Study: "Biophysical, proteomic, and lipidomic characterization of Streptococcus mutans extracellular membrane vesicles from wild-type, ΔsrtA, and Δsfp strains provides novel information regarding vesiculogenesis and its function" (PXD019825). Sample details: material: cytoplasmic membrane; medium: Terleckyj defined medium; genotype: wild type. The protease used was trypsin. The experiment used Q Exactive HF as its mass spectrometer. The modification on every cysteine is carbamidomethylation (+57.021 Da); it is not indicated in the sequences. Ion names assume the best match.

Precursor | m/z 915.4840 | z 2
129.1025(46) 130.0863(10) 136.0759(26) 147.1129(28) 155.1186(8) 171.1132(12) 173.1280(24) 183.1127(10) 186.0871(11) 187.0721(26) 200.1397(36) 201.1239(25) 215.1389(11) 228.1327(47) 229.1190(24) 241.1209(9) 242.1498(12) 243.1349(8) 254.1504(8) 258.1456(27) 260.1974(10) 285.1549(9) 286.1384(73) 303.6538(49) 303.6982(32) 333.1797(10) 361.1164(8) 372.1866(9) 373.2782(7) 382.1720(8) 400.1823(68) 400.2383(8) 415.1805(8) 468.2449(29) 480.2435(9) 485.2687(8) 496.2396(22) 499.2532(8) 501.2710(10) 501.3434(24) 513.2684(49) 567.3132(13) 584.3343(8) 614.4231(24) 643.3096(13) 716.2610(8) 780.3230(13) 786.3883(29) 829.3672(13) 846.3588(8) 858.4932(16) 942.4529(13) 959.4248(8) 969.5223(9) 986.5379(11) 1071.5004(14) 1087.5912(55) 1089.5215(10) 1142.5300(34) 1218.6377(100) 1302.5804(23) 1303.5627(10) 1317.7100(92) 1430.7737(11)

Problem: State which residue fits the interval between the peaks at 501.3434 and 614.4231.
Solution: Between the peaks lies a gap of 113.0797, matching leucine or isoleucine (L/I), for which the residue mass is 113.0841.

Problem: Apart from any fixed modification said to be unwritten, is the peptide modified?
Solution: No.

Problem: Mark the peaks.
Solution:
- y1, 147.1129
- y2, 260.1974
- y3, 373.2782
- y4, 501.3434
- y5, 614.4231
- y7, 858.4932
- y8, 986.5379
- y9, 1087.5912
- y10, 1218.6377
- y11, 1317.7100
- y12, 1430.7737
- b3, 286.1384
- b4, 400.1823
- b5, 513.2684
- y1-H2O, 129.1025
- y1-NH3, 130.0863
- y8-NH3, 969.5223
- y8-NH3^2, 485.2687
- b4-H2O, 382.1720
- b5-NH3, 496.2396
- a3, 258.1456
- a4, 372.1866
- int(GL), 171.1132
- int(LN-CO), 200.1397
- int(DL-CO), 201.1239
- int(LN), 228.1327
- int(DL), 229.1190
- int(LQ), 242.1498
- int(GLN), 285.1549

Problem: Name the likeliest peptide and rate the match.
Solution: DGLNIVMTQEDLQLLK
Confidence: secure, 99%
Not ruled out: nothing close
Likely also present: GEVELCAEIADYFADK (2+), giving b2 187.0721, b4 415.1805, y4 480.2435, y5 643.3096, y7 829.3672, y8 942.4529, y9 1071.5004, y10 1142.5300